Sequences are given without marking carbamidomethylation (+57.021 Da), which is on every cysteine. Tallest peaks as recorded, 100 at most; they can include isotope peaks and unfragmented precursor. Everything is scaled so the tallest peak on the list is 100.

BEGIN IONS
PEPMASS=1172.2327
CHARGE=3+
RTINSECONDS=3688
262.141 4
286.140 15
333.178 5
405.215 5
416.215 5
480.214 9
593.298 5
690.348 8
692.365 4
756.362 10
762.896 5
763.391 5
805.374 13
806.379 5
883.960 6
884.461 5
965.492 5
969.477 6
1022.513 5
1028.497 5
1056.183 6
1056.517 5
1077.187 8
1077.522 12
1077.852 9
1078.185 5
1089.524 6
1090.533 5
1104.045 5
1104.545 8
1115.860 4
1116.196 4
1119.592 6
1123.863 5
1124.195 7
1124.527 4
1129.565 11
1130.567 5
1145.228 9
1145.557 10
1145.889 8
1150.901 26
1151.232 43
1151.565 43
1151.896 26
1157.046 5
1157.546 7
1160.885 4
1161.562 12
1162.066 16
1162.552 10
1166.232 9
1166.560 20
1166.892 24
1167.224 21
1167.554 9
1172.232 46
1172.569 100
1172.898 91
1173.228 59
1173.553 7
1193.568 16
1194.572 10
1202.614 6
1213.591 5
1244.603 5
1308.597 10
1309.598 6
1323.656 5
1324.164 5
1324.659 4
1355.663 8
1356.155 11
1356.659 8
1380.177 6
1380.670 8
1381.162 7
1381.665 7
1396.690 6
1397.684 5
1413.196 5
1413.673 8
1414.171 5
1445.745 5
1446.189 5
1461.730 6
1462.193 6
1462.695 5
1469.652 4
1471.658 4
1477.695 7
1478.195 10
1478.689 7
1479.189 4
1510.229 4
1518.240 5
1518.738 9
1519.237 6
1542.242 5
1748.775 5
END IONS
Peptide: GIDFKEDGNILGHKLEYNYN[Deamidated]SHNVYIM[Oxidation]ADK
P(correct): 0.99
Formula: C156H232N40O51S; Calculated mass: 3513.6511 Da; Mass error: +7.2 ppm; Share of listed intensity explained: 83%; Bond coverage: 19 of 29; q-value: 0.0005; Neutral mass: 3513.676 Da
Peak annotations: 262.141 [y2+]; 286.140 [b3+]; 333.178 [y3+]; 405.215 [internal-FKE]; 416.215 [y4-CH4SO+]; 480.214 [y4+]; 593.298 [y5+]; 690.348 [b6+]; 692.365 [y6-CH4SO+]; 756.362 [y6+]; 762.896 [b14++]; 763.391 [b14++ isotope]; 805.374 [b7+]; 806.379 [b7+ isotope]; 883.960 [b16++]; 884.461 [b16++ isotope]; 965.492 [b17++]; 969.477 [y8+]; 1022.513 [b18++]; 1077.187 [y27+++]; 1077.522 [y27+++ isotope]; 1077.852 [y27+++ 2nd isotope]; 1078.185 [y27+++ 3rd isotope]; 1089.524 [b10+]; 1090.533 [b10+ isotope]; 1104.045 [b19++]; 1104.545 [b19++ isotope]; 1129.565 [y10-CH4SO+]; 1130.567 [y10-CH4SO+ isotope]; 1150.901 [prec-CH4SO+++]; 1151.232 [prec-CH4SO+++ isotope]; 1151.565 [prec-CH4SO+++ 2nd isotope]; 1151.896 [prec-CH4SO+++ 3rd isotope]; 1157.046 [y19++]; 1157.546 [y19++ isotope]; 1161.562 [b20++]; 1162.066 [b20++ isotope]; 1166.232 [prec-H2O+++]; 1166.560 [prec-H2O+++ isotope]; 1166.892 [prec-H2O+++ 2nd isotope]; 1167.224 [prec-H2O+++ 3rd isotope]; 1172.232 [prec+++]; 1172.569 [prec+++ isotope]; 1172.898 [prec+++ 2nd isotope]; 1173.228 [prec+++ 3rd isotope]; 1193.568 [y10+]; 1194.572 [y10+ isotope]; 1202.614 [b11+]; 1213.591 [y20++]; 1244.603 [y11-CH4SO+]; 1308.597 [y11+]; 1309.598 [y11+ isotope]; 1323.656 [y23-CH4SO++]; 1324.164 [y23-CH4SO++ isotope]; 1324.659 [y23-CH4SO++ 2nd isotope]; 1355.663 [y23++]; 1356.155 [y23++ isotope]; 1356.659 [y23++ 2nd isotope]; 1380.177 [b24++]; 1380.670 [b24++ isotope]; 1381.162 [b24++ 2nd isotope]; 1381.665 [b24++ 3rd isotope]; 1396.690 [b13+]; 1397.684 [b13+ isotope]; 1471.658 [y12+]; 1477.695 [y25++]; 1478.195 [y25++ isotope]; 1478.689 [y25++ 2nd isotope]; 1479.189 [y25++ 3rd isotope]; 1748.775 [y14+]

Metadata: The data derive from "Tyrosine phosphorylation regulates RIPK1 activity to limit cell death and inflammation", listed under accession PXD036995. The sample comes from Homo sapiens. enzyme=trypsin. Fragment spectra were generated by HCD and measured on Orbitrap Fusion.